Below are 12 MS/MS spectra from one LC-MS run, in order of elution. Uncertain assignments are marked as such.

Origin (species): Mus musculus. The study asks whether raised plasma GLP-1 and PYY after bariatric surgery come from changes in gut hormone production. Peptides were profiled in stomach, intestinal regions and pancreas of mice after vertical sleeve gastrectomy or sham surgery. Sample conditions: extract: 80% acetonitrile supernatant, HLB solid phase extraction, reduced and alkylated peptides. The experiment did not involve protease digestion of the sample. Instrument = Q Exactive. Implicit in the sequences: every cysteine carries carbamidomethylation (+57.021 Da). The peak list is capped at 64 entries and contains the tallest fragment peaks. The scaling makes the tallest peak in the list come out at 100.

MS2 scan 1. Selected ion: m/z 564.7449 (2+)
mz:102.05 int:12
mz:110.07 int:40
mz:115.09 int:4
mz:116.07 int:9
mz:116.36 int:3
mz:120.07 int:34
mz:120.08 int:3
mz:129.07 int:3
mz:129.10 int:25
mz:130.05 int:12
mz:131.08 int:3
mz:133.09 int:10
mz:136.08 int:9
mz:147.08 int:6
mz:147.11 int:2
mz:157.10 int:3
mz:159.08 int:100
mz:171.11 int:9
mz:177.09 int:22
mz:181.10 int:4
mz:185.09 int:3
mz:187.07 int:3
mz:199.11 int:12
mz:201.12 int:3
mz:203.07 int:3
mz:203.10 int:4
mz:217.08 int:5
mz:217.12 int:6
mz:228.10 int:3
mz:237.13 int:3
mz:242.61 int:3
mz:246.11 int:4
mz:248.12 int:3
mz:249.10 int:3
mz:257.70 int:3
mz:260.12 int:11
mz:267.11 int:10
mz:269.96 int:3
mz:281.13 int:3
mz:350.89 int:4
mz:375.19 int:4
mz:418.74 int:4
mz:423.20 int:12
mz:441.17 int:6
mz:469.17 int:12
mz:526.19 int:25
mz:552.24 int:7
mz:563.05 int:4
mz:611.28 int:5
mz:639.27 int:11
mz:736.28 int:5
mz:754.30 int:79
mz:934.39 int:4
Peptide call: SDEHGIDPTGT, firm, 98%
Precursor error: +1.9 ppm | Order not shown by the fragments: S1-D2, E3-H4, P8-T9
Annotation: y1-H2O 102.05, Imm-H 110.07, y1 120.07, y2-H2O 159.08, GI internal 171.11, y2 177.09, PT-H2O internal 181.10, PT internal 199.11, b2 203.07, EH-H2O internal 249.10, y3-H2O 260.12, EH internal 267.11, y4 375.19, HGID internal 423.20, a4 441.17, b4 469.17, b5 526.19, a6 611.28, b6 639.27, b7-H2O 736.28, b7 754.30, b9-H2O 934.39

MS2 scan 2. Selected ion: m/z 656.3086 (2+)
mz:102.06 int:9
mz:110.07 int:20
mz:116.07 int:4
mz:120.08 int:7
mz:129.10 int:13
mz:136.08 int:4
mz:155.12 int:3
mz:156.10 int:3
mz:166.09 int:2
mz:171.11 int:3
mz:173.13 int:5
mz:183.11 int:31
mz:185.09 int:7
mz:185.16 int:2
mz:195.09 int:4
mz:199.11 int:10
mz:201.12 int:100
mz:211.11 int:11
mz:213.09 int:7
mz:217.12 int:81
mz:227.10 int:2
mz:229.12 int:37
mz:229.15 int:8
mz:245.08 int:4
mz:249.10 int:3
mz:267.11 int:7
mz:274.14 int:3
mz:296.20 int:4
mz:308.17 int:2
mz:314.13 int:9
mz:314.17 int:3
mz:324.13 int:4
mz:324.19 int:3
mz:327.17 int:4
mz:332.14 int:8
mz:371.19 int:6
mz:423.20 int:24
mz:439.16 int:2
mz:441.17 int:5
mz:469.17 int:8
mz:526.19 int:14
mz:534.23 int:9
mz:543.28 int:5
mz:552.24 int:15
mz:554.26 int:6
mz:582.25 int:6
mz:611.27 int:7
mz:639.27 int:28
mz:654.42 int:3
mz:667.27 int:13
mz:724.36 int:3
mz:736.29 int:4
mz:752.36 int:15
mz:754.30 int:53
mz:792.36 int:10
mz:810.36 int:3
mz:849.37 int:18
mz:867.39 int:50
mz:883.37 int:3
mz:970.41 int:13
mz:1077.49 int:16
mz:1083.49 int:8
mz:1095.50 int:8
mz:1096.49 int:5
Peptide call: EVISDEHGIDPT, firm, 98%
Precursor error: +2.8 ppm | Order not shown by the fragments: E1-V2, D5-H7, P11-T12
Annotation: a1 102.06, Imm-H 110.07, GI internal 171.11, DP-CO internal 185.09, HG internal 195.09, y2-H2O 199.11, a2 201.12, b2-H2O 211.11, DP internal 213.09, y2 217.12, b2 229.12, DE internal 245.08, EH-H2O internal 249.10, EH internal 267.11, HGI internal 308.17, y3-H2O 314.13, EHG internal 324.13, b3-H2O 324.19, y3 332.14, HGID internal 423.20, DEHG internal 439.16, SDEH internal 469.17, b7-H2O 792.36, b7 810.36, b8-H2O 849.37, b8 867.39, y8 883.37, y9 970.41, b10-H2O 1077.49, y10 1083.49, b10 1095.50

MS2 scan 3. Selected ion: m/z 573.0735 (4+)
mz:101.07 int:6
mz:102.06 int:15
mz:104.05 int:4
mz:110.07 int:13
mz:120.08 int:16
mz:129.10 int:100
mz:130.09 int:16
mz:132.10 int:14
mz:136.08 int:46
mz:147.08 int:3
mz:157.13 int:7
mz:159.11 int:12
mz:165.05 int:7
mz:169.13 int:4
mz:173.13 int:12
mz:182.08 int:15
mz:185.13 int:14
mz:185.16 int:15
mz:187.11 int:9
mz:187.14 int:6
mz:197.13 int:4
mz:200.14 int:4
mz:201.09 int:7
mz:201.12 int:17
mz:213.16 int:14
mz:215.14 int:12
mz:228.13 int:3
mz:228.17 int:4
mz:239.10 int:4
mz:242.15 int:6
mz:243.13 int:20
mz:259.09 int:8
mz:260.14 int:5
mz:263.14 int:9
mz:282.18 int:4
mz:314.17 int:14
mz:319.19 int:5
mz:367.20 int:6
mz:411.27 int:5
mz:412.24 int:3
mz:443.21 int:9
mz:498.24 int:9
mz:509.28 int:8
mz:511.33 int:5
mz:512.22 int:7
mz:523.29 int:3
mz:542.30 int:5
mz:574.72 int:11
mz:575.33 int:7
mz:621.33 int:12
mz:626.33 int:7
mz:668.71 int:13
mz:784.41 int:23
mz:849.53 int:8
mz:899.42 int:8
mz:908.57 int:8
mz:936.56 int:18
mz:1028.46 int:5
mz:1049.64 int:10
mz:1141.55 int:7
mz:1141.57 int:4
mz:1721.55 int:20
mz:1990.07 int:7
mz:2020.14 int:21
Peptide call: LSVKAKTAHIVLEDGTKMKGY, firm, 99%
Precursor error: +3.8 ppm | Source protein: Carbamoyl-phosphate synthase [ammonia], mitochondrial (Cps1, Q8C196) | Protein's organism: Mus musculus | Order not shown by the fragments: L1-S2, A5-H9
Annotation: Imm-E 102.06, Imm-M 104.05, Imm-H 110.07, Imm-Y 136.08, a2 173.13, y1 182.08, b2 201.12, y2 239.10, y6+++ 243.13, b3-H2O 282.18, y3 367.20, y4 498.24, y17+++ 621.33, y5 626.33, y7 784.41, y8 899.42, a9 908.57, b9 936.56, y9 1028.46, b10 1049.64, y10 1141.55, y18 1990.07

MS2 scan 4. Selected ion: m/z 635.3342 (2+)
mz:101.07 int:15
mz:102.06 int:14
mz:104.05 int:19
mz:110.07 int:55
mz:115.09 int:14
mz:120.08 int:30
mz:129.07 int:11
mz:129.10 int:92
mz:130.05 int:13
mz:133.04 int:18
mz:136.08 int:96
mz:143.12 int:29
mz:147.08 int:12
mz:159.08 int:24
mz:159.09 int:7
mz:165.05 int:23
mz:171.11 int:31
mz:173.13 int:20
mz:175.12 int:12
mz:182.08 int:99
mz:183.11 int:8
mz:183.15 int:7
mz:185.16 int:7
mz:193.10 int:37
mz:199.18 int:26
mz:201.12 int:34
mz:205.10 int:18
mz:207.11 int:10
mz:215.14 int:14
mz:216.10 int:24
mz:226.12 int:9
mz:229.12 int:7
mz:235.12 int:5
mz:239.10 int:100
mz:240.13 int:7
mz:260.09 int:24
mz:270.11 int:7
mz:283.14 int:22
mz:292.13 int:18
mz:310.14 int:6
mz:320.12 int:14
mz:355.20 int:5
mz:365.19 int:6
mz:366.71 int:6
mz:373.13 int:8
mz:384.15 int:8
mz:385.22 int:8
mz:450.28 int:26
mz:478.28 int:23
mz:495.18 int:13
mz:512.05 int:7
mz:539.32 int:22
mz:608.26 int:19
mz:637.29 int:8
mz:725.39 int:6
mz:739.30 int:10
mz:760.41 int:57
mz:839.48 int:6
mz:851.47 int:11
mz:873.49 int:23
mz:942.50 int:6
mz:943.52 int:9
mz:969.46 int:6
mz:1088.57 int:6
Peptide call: ILNHPGQISAGY, firm, 99%
Precursor error: +2.0 ppm | Order not shown by the fragments: I1-H4, P5-Q7
Annotation: Imm-Q 101.07, Imm-H 110.07, Imm-Y 136.08, y1 182.08, a2 199.18, SAG internal 216.10, y2 239.10, PGQ internal 283.14, y3 310.14, LNH internal 365.19, a4 450.28, b4 478.28, b7 760.41, b8 873.49, b11 1088.57

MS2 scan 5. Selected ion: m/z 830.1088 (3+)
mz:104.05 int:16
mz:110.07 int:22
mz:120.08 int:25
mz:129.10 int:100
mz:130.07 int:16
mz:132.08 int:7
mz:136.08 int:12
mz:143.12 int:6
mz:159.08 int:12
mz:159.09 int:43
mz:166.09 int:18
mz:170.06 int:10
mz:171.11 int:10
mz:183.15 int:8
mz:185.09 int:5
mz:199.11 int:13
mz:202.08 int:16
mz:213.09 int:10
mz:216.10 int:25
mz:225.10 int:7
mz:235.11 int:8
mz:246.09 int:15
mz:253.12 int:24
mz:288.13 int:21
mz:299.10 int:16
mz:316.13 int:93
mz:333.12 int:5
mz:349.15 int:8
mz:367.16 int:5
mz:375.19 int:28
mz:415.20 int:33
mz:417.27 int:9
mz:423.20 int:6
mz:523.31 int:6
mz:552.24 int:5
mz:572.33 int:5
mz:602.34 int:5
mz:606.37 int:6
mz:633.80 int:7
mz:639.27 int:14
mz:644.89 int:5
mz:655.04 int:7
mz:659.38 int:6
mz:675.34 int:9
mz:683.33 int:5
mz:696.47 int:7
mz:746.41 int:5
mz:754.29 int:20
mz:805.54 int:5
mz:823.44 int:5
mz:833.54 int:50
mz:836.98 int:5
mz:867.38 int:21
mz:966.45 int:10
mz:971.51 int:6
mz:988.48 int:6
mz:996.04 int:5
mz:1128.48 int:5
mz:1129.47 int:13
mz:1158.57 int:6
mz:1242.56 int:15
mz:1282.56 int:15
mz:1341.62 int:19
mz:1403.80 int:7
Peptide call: KVLKQVHPDTGISSKAMGIMNSF, good, 90%
Precursor error: +2.7 ppm | Order not shown by the fragments: K1-V6, P8-D9, T10-G11, I12-S13, S14-M20
Annotation: Imm-M 104.05, Imm-H 110.07, Imm-F 120.08, y1 166.09, y2-H2O 235.11, y2 253.12, MNS internal 333.12, y3-H2O 349.15, y3 367.16, b7++ 417.27, b9++ 523.31, b11++ 602.34, b6 696.47, b7 833.54, b16-NH3++ 836.98, b13 1403.80

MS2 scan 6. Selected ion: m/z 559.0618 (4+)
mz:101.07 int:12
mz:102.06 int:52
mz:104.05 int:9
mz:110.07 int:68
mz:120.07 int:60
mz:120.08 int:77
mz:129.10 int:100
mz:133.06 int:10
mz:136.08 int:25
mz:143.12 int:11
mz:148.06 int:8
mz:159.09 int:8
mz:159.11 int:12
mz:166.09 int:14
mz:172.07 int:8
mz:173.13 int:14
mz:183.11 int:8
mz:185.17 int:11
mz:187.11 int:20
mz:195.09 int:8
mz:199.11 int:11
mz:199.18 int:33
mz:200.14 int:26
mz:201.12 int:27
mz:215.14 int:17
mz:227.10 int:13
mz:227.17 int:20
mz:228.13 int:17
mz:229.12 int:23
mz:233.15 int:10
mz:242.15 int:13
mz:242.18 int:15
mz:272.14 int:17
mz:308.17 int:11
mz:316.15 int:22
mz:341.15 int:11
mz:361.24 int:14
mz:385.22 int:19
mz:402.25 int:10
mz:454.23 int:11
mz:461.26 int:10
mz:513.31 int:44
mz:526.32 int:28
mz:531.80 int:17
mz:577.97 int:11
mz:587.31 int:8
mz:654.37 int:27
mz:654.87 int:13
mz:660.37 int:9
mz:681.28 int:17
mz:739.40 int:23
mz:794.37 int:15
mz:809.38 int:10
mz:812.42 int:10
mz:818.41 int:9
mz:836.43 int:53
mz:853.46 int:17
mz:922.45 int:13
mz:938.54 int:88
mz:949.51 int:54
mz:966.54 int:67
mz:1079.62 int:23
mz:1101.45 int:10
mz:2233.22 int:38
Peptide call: RDLKPENILLDEEGHIKLT, tentative, 50%; RDLKPENILLDEEGHIKIT, tentative, 50%
The I/L forms fit the peaks equally well.
Annotation for the leading candidate: y1-H2O 102.06, Imm-H 110.07, y1 120.07, GH internal 195.09, PE-CO internal 199.11, IL-CO internal 199.18, NI-CO internal 200.14, DL-CO internal 201.12, y2-H2O 215.14, PE internal 227.10, IL internal 227.17, NI internal 228.13, DL internal 229.12, y2 233.15, LK internal 242.18, b2 272.14, GHI internal 308.17, PEN internal 341.15, y3 361.24, b3 385.22, PENI internal 454.23, b4 513.31, b9-NH3++ 531.80, b15+++ 587.31, b11++ 654.37, b6 739.40, y14++ 812.42, b7-NH3 836.43, b7 853.46, a8 938.54, b8-NH3 949.51, b8 966.54, b9 1079.62, parent 2233.22

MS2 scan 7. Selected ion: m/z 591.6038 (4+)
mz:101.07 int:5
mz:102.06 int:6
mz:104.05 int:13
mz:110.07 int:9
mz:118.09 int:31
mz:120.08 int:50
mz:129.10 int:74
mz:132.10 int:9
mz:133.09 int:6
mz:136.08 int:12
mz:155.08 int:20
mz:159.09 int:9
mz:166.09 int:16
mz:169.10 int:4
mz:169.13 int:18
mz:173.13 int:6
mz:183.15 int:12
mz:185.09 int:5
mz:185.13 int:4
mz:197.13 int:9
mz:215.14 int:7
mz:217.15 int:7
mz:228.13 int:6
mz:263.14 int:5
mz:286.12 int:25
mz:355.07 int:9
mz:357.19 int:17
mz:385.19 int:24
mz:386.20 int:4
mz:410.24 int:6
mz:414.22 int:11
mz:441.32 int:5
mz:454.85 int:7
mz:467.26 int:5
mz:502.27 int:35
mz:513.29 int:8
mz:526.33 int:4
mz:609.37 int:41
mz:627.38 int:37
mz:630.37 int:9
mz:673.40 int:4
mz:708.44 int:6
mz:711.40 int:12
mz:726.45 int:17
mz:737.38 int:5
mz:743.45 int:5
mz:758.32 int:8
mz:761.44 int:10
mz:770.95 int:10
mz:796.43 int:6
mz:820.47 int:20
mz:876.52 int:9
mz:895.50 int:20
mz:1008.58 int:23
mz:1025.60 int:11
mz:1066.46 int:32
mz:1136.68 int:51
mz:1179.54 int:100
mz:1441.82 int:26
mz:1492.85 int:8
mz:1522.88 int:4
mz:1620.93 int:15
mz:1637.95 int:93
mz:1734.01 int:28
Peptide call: KIGGIGTVPVGRVETGVLKPGMVV, good, 90%
Precursor error: +3.8 ppm | Source protein: Elongation factor 1-alpha 1 (Eef1a1, P10126) | Protein's organism: Mus musculus | Order not shown by the fragments: K1-G6, G11-G16, P20-M22
Annotation: Imm-E 102.06, Imm-M 104.05, y1 118.09, y2 217.15, IGG internal 228.13, PGM internal 286.12, PGMV internal 385.19, KPGM internal 414.22, y5 502.27, b6 526.33, b7-H2O 609.37, b7 627.38, y6 630.37, b14-H2O++ 673.40, b8-H2O 708.44, b8 726.45, y7 743.45, b16++ 761.44, y15++ 770.95, y14 1441.82, y15-H2O 1522.88, b17 1620.93, y16 1637.95, b18 1734.01

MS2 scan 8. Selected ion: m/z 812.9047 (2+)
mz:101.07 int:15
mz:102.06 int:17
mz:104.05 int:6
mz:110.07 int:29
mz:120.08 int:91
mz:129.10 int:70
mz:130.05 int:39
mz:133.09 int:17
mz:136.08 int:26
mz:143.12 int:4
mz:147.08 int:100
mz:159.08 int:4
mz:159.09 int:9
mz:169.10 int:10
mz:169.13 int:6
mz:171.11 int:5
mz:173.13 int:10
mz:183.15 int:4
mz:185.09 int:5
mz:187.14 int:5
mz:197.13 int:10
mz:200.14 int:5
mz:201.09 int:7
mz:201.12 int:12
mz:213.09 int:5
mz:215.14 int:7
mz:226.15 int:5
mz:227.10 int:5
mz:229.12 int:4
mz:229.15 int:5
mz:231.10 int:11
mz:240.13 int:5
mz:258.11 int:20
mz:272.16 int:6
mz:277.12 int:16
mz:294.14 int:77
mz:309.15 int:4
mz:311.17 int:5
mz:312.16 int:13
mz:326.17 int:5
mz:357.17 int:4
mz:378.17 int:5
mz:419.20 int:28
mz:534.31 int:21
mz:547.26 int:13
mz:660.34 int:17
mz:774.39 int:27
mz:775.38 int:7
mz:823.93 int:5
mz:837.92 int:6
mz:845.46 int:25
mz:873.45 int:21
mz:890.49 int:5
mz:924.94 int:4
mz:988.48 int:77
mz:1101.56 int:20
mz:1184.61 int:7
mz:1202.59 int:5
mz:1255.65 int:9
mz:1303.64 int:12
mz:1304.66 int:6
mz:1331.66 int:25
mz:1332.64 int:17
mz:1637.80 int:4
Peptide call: RFDGALNVDLTEFQ, firm, 99%
Precursor error: +3.4 ppm | Order not shown by the fragments: R1-D3, G4-A5, V8-D9, T11-E12
Annotation: Imm-Q 101.07, Imm-E 102.06, Imm-F 120.08, y1-NH3 130.05, y1 147.08, LT-CO internal 187.14, LT-H2O internal 197.13, DL-CO internal 201.12, TE-H2O internal 213.09, LT internal 215.14, DL internal 229.12, TE internal 231.10, y2-NH3 277.12, y2 294.14, TEF internal 378.17, b3 419.20, b5 547.26, b6 660.34, b7 774.39, b9 988.48, b10 1101.56, b11-H2O 1184.61, b12 1331.66

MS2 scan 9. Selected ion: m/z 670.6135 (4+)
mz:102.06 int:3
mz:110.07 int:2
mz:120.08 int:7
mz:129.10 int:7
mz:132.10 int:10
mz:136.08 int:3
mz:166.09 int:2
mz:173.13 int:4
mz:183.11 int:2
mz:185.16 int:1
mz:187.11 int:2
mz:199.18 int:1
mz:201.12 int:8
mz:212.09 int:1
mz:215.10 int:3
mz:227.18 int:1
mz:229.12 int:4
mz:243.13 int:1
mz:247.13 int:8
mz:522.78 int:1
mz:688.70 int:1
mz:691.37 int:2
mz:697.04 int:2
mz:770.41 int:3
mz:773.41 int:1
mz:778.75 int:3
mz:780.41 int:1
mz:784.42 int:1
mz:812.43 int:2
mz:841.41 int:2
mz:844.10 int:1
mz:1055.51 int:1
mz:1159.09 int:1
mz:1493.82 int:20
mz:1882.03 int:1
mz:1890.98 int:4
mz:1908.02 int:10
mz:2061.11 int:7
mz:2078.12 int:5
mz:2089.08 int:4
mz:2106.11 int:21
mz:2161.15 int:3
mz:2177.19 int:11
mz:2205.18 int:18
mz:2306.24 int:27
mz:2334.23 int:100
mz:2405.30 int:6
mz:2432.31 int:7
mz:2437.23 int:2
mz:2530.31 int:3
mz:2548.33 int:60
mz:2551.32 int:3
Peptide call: [+42.0106]-SILRIHAREIFDSRGNPTVEVDL, good, 90%
Precursor error: +4.1 ppm | Order not shown by the fragments: S1-I2, L3-D12, S13-N16, P17-T18
Annotation: a1 102.06, Imm-H 110.07, Imm-F 120.08, y1 132.10, TV-CO internal 173.13, TV-H2O internal 183.11, VD-CO internal 187.11, IL-CO internal 199.18, TV internal 201.12, VD internal 215.10, IL internal 227.18, y2-H2O 229.12, b2 243.13, y2 247.13, b20+++ 778.75, b12 1493.82, b16-NH3 1890.98, b16 1908.02, a18 2078.12, b18-NH3 2089.08, b18 2106.11, a19 2177.19, b19 2205.18, a20 2306.24, b20 2334.23, b22-H2O 2530.31, b22 2548.33

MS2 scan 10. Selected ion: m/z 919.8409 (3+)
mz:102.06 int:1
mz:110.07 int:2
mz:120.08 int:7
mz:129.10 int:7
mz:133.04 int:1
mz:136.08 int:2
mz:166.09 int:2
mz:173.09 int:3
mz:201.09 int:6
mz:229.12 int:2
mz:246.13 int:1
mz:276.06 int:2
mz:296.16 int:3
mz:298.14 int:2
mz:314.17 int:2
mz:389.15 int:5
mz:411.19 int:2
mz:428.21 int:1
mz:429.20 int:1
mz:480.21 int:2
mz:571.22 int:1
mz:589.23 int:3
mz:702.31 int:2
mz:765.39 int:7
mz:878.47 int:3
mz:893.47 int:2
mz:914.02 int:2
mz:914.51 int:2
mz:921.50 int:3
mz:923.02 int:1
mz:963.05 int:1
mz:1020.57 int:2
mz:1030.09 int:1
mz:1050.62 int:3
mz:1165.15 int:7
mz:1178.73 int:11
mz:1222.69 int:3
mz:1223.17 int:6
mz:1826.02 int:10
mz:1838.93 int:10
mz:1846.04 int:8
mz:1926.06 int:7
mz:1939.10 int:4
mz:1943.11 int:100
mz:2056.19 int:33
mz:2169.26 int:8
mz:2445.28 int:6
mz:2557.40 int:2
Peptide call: EALDCILPPTRPTDKPLRLPLQDV, good, 90%
Precursor error: +4.1 ppm | Source protein: Elongation factor 1-alpha 1 (Eef1a1, P10126) | Protein's organism: Mus musculus | Order not shown by the fragments: E1-A2, P9-D14, P16-V24
Annotation: a1 102.06, Imm-C(cam) 133.04, a2 173.09, b2 201.09, LD internal 229.12, DC internal 276.06, b3-H2O 296.16, b3 314.17, LDC internal 389.15, b4-H2O 411.19, b4 429.20, b5-H2O 571.22, b5 589.23, b6 702.31, y16-H2O++ 914.51, y17-H2O++ 963.05, y9 1050.62, y20++ 1165.15, y10 1178.73, y21++ 1222.69, y16 1846.04, y17-NH3 1926.06, y17 1943.11, y18 2056.19, y19 2169.26, y22 2557.40

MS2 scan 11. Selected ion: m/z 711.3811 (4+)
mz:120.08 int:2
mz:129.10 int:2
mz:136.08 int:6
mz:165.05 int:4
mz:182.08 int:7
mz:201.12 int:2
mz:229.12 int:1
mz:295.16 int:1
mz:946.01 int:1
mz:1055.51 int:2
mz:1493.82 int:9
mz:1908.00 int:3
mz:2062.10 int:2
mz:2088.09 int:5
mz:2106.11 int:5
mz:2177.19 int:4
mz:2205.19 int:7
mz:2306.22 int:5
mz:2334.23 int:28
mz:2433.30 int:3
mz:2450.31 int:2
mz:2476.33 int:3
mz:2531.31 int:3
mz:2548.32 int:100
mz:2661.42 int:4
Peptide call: [+42.0106]-SILRIHAREIFDSRGNPTVEVDLY, good, 90%
Precursor error: +6.3 ppm | Order not shown by the fragments: S1-D12, S13-N16, P17-T18
Annotation: Imm-F 120.08, Imm-Y 136.08, y1 182.08, TV internal 201.12, VE internal 229.12, y2 295.16, b16-NH3++ 946.01, b12 1493.82, b16 1908.00, b18-H2O 2088.09, b18 2106.11, a19 2177.19, b19 2205.19, a20 2306.22, b20 2334.23, b21 2433.30, b22-NH3 2531.31, b22 2548.32, b23 2661.42

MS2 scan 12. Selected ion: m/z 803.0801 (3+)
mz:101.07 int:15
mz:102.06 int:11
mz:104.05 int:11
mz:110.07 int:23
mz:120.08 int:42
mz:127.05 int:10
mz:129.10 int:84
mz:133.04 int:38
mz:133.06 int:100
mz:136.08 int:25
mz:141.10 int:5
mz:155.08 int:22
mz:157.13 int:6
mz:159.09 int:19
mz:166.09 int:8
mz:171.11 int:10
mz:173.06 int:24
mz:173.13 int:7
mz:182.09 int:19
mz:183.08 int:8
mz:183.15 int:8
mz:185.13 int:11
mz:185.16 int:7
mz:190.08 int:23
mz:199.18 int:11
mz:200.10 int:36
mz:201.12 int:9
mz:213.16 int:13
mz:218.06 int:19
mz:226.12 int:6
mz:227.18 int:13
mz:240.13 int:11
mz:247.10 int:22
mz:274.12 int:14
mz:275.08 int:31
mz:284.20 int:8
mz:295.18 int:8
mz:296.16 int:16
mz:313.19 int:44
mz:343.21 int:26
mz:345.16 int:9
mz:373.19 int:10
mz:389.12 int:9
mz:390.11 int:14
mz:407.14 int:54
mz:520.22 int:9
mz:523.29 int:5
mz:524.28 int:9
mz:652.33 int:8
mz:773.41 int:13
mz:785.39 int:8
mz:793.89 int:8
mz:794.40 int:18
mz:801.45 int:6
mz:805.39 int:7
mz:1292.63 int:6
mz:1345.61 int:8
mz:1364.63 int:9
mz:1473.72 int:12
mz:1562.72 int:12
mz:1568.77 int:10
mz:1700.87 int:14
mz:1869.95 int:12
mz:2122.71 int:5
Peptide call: QAILDETKGDYEKILVALCGGN, good, 90%
Precursor error: +3.5 ppm | Source protein: Annexin A1 (Anxa1, P10107) | Protein's organism: Mus musculus | Order not shown by the fragments: Q1-A2, L4-A17
Annotation: a1 101.07, Imm-E 102.06, Imm-C(cam) 133.04, y1 133.06, Imm-Y 136.08, AI-CO internal 157.13, VA internal 171.11, y2-NH3 173.06, b2-H2O 182.09, b2-NH3 183.08, AI internal 185.13, LV-CO internal 185.16, y2 190.08, IL-CO internal 199.18, b2 200.10, LV internal 213.16, CG internal 218.06, IL internal 227.18, y3 247.10, LC internal 274.12, CGG internal 275.08, LVA internal 284.20, b3-H2O 295.18, b3-NH3 296.16, b3 313.19, ALC internal 345.16, y4-H2O 389.12, y4-NH3 390.11, y4 407.14, y5 520.22, b5-H2O 523.29, b6-H2O 652.33, b14-NH3++ 794.40, b13-H2O 1473.72, b15-NH3 1700.87